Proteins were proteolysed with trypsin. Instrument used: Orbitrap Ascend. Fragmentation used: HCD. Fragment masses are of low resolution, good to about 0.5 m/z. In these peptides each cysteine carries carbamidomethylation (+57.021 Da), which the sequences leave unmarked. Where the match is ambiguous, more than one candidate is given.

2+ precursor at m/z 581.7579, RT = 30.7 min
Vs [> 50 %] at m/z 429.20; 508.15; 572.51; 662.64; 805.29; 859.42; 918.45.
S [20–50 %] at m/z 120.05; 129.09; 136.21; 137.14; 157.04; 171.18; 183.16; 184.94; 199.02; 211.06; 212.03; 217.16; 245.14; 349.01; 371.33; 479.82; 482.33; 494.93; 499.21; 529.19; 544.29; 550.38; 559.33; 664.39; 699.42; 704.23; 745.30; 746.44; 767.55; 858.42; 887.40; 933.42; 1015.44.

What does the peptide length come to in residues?
10 residues long.

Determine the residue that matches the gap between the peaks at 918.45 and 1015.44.
The gap equals 96.99 and corresponds to proline (P), which has a residue mass of 97.05.

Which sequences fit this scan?
#1 FPLTCDGCGK(+8), 0.99

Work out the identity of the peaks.
y1-H2O+ (137.14) | y2+ (212.03) | a2+ (217.16) | b2+ (245.14) | y4+ (429.20) | y9++ (508.15) | y5+ (544.29) | p-H2O++ (572.51) | y6+ (704.23) | y7+ (805.29) | y8+ (918.45) | b8-H2O+ (933.42) | y9+ (1015.44)